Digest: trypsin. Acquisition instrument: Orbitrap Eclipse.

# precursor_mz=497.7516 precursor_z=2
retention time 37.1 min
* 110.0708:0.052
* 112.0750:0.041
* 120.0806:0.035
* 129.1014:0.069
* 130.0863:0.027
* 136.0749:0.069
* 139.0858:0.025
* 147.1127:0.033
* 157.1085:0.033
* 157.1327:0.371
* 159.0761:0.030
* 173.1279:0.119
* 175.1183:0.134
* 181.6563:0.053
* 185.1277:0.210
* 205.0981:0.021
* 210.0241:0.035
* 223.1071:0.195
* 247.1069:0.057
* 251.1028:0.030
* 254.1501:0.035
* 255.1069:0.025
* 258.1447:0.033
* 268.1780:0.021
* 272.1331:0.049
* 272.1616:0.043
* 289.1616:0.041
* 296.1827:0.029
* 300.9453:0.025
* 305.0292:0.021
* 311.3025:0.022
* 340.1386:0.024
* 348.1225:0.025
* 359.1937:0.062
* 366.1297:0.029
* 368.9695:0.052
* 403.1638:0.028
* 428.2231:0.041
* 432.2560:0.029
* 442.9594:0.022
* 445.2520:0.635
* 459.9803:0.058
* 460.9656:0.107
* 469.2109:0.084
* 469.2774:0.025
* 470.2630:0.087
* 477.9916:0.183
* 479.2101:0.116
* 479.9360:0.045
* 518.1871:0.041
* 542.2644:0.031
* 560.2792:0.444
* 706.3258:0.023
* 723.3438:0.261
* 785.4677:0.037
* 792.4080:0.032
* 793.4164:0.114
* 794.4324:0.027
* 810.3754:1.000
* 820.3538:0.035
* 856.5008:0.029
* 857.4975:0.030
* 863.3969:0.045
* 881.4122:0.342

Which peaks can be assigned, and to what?
y(1) +R (175.12) | y(2) +N (289.16) | y(4) +GV (445.25) | y(5) +D (560.28) | y(6) +Y (723.34) | y(7) +S (810.38) | y(8) +A (881.41) | b(2) +LA (185.13) | b(3) +S (272.16) | y(1)-H2O (157.11) | y(2)-NH3 (272.13) | y(4)-NH3 (428.22) | y(5)-H2O (542.26) | y(8)-H2O (863.40) | b(3)-H2O (254.15) | a(2) (157.13) | int AS (159.08) | int SY-CO (223.11) | int SY (251.10) | int SYD (366.13) | immonium Y (136.07)

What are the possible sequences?
LASYDGVNR
Assignment confidence: 0.99

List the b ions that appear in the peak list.
b2 and b3.

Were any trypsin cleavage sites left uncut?
Zero missed sites.